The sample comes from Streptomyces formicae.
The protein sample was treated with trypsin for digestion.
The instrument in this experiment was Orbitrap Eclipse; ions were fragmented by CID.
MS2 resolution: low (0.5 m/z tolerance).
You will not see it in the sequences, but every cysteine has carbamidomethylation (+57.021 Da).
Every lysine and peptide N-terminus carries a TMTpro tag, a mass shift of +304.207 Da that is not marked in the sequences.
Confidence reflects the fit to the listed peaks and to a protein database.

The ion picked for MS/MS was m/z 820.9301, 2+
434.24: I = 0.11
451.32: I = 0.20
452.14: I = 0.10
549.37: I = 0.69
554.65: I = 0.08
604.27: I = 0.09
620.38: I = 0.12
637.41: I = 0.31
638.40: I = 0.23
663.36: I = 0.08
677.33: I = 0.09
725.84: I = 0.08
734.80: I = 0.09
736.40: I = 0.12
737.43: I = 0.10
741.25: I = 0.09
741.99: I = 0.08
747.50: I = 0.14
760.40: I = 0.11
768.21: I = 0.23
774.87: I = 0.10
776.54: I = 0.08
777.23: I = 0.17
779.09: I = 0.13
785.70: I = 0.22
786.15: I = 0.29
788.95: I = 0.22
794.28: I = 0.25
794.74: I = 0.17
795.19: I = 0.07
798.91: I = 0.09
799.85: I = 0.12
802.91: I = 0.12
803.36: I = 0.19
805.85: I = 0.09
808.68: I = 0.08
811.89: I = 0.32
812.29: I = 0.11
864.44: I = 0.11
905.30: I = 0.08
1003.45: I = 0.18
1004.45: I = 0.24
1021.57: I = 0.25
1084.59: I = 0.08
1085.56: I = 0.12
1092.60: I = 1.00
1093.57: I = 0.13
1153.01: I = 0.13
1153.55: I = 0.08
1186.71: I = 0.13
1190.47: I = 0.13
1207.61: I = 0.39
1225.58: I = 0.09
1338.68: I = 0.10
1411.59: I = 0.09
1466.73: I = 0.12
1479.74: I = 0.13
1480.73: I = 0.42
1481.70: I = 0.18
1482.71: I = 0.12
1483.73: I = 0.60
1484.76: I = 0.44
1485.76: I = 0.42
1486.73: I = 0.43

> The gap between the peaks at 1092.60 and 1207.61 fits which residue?
Gap 115.01: aspartate (D), residue mass 115.03.

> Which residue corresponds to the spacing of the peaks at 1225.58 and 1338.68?
Observed difference: 113.10. Matching residue: leucine or isoleucine (L/I). Residue mass: 113.08.

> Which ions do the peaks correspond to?
1092.60: y11; 549.37: b2; 1207.61: y12; 811.89: parent-H2O^2; 1021.57: y10; 1004.45: y10-NH3; 1093.57: y11 iso1; 1466.73: b12; 620.38: b3; 434.24: b1; 1338.68: b10; 677.33: b4; 1225.58: b9; 604.27: y12^2

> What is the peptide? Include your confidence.
EDAGFSQSVLGAR
Estimated confidence: high

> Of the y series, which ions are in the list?
y10, y11 and y12.

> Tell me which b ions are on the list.
b1, b2, b3, b4, b9, b10 and b12.

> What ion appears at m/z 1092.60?
m/z 1092.60 represents y11, namely the last 11 residues (AGFSQSVLGAR), charge 1+.